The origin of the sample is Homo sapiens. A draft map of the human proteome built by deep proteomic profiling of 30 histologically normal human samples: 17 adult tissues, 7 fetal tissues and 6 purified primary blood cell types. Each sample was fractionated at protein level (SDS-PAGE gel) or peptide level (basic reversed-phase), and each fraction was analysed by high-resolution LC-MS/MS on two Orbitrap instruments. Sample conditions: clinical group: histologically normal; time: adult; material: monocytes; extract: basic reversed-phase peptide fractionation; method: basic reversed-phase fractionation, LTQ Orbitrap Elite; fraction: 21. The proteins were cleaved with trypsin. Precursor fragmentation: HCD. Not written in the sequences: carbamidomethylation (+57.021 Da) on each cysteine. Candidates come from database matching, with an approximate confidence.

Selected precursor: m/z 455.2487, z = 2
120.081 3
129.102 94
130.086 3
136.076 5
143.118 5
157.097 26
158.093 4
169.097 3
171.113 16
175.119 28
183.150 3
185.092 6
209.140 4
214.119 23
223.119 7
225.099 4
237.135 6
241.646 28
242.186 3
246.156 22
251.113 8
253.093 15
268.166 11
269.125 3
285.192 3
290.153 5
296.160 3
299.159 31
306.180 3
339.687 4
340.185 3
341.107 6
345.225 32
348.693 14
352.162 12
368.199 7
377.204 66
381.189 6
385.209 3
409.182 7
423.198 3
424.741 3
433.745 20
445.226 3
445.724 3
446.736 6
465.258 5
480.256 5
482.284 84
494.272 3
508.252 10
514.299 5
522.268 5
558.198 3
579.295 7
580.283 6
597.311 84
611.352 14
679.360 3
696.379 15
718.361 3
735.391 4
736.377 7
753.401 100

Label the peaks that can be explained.
ion	m/z
y1	175.119
y2	246.156
y3	345.225
y4	482.284
y4^2	241.646
y5	597.311
y5^2	299.159
y6	696.379
y6^2	348.693
y7	753.401
y7^2	377.204
b1	157.097
b2	214.119
y1-NH3	158.093
y4-NH3	465.258
y5-H2O	579.295
y5-NH3	580.283
y5-H2O^2	290.153
y6-NH3	679.360
y6-H2O^2	339.687
y7-NH3	736.377
a1	129.102
a3	285.192
p-NH3^2	446.736
int VA-CO	143.118
int VA	171.113
int HV-CO	209.140
int DH-CO	225.099
int HV	237.135
int DH	253.093
int VDH	352.162
int GVDH	409.182
int DHVA	423.198

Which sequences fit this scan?
(+43.01)-IGVDHVAR
How sure: 0.99
Competing matches: none in contention

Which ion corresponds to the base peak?
Peak at m/z 753.401, assigned y7: the last 7 residues (GVDHVAR), charge 1+.

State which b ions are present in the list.
b1 and b2.

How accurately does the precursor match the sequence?
Calculated m/z: 455.2487; error: 0.0 ppm.